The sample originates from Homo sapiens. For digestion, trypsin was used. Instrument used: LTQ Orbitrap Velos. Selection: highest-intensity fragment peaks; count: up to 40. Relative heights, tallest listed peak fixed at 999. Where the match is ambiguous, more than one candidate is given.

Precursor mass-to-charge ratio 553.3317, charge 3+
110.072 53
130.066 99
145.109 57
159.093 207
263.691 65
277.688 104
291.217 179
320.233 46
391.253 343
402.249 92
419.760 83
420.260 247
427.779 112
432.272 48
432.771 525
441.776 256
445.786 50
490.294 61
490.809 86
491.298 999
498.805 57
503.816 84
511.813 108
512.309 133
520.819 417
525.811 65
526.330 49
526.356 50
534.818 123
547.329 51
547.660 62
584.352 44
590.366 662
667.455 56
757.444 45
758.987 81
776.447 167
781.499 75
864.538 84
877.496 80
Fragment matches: {"110.072": "imm. H", "145.109": "tag ion", "159.093": "imm. W", "277.688": "b2²⁺", "291.217": "y1", "391.253": "b4²⁺", "402.249": "y2-H2O", "420.260": "y2", "432.771": "b5-H2O²⁺", "441.776": "b5²⁺", "491.298": "y3", "525.811": "b6-H2O²⁺", "534.818": "b6²⁺", "547.329": "precursor-H2O³⁺", "547.660": "precursor-NH3³⁺", "584.352": "b7²⁺", "590.366": "y4", "667.455": "b3", "776.447": "y5", "781.499": "b4", "864.538": "b5-H2O", "877.496": "y6"}
Hits: {"(+144.10)-K(+144.10)HINTWVAEK(+144.10)": "firm"}
Modifications: an iTRAQ 4-plex tag on the N-terminus, an iTRAQ 4-plex tag on K1 and an iTRAQ 4-plex tag on K10 | Chemical formula: C68[13C]9H124N19[15N]3O18 | Calculated monoisotopic mass: 1656.9677 Da | Precursor mass error: +3.4 ppm | Intensity explained: 73% | Backbone bonds with an ion: 8 of 9 | Taxon: Homo sapiens | Measured neutral mass: 1656.973 Da